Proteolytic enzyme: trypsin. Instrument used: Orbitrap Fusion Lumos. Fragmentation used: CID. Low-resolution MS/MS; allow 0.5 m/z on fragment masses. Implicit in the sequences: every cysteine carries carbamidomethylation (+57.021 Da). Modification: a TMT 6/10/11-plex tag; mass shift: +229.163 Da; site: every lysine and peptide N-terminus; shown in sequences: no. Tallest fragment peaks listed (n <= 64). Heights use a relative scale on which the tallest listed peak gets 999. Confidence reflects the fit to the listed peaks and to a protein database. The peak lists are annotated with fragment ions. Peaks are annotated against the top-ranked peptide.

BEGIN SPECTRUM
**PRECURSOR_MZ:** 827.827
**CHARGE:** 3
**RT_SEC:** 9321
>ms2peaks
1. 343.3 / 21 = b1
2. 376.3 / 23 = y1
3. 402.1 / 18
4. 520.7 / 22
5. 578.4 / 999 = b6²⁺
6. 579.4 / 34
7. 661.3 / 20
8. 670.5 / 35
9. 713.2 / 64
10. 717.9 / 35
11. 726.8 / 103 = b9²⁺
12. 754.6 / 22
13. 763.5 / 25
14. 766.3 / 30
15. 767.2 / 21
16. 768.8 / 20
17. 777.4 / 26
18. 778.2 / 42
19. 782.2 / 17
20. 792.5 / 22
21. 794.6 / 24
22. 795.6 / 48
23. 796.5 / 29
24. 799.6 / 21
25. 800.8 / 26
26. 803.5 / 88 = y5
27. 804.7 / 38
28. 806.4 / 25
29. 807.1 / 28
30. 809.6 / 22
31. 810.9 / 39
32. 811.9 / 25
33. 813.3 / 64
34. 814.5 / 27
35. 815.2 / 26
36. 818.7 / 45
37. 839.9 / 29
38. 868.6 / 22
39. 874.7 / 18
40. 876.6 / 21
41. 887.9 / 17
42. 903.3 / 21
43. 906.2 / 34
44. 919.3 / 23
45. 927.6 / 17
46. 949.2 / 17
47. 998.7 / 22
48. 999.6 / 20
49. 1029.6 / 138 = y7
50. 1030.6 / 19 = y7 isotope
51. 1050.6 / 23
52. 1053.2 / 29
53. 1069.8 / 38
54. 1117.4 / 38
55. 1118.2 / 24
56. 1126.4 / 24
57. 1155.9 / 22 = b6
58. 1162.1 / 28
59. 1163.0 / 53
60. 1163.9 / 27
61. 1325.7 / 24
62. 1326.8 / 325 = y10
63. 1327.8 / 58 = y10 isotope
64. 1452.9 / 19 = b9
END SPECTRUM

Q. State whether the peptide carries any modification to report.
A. No, none.

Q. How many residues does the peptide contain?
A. Peptide length = 16 residues.

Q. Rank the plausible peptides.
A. IIIKNDPSLPEPACVK (secure, 99%)